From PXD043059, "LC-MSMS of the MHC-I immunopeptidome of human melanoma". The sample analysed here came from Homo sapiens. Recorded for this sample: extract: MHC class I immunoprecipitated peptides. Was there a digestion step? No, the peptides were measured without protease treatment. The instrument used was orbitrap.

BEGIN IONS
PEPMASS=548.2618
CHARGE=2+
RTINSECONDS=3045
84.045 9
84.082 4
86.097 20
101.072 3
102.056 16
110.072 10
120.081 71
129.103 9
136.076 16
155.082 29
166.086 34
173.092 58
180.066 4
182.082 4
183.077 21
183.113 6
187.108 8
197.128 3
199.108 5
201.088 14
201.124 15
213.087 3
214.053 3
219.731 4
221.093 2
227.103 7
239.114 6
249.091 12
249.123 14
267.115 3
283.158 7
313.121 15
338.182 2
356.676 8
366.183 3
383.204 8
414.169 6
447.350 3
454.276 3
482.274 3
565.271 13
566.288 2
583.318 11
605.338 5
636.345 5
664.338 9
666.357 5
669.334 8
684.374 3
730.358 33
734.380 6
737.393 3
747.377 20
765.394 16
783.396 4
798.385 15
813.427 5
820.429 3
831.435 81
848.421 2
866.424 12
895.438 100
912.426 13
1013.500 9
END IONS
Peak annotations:
m/z 166.086: y1 +F
m/z 313.121: y2 +M[Oxidation]
m/z 414.169: y3 +T
m/z 669.334: y5 +RV
m/z 798.385: y6 +E
m/z 895.438: y7 +P
m/z 201.088: b2 +EA
m/z 783.396: b7
m/z 249.123: y2-64
m/z 605.338: y5-64
m/z 734.380: y6-64
m/z 831.435: y7-64
m/z 183.077: b2-18
m/z 565.271: b5-18
m/z 664.338: b6-18
m/z 765.394: b7-18
m/z 383.204: b7-18^2
m/z 912.426: b8-18
m/z 102.056: a1
m/z 173.092: a2
m/z 183.113: int. VT-18
m/z 199.108: int. PE-28
m/z 201.124: int. VT
m/z 227.103: int. PE
m/z 249.091: int. TM[Oxidation]
m/z 482.274: int. PERV
m/z 583.318: int. PERVT
m/z 730.358: int. PERVTM[Oxidation]
m/z 84.045: E-18 immonium
m/z 120.081: F immonium
Likeliest peptide: EAPERVTM[Oxidation]F
Confidence: high
Could also be: -
Formula: C47H74N12O16S | Intensity explained: 74% | Cleavages seen: 6 of 8 | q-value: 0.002 | Protein: Intraflagellar transport protein 172 homolog (IFT172, Q9UG01) | Residues whose order the peaks leave open: E1-A2, R5-V6